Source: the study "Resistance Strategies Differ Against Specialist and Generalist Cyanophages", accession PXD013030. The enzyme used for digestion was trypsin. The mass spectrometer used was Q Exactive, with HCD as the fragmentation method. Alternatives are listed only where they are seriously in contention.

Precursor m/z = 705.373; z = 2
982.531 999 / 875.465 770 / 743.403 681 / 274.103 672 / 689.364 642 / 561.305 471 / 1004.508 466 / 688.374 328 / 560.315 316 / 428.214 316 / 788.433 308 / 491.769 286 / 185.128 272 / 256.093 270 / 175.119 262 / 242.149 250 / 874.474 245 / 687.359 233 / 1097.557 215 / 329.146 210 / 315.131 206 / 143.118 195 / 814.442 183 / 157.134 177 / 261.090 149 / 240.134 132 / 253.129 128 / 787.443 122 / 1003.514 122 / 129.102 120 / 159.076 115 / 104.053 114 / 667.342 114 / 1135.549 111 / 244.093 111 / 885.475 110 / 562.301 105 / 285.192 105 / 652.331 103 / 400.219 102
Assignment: LAGADPAAPAEAVTR (high, 99%)
Modifications: none; Formula: C60H100N18O21; Explained intensity: 41%; Observed mass: 1408.731 Da; Residues whose order the peaks leave open: L1-A2, P9-T14
Identified fragments:
157.134 → a2
175.119 → y1
185.128 → b2
240.134 → int(PAA)
242.149 → b3
244.093 → int(GAD)
315.131 → int(AGAD)
400.219 → a5
428.214 → b5
491.769 → y10^2+
667.342 → b8
743.403 → y7
814.442 → y8
885.475 → y9
982.531 → y10
1097.557 → y11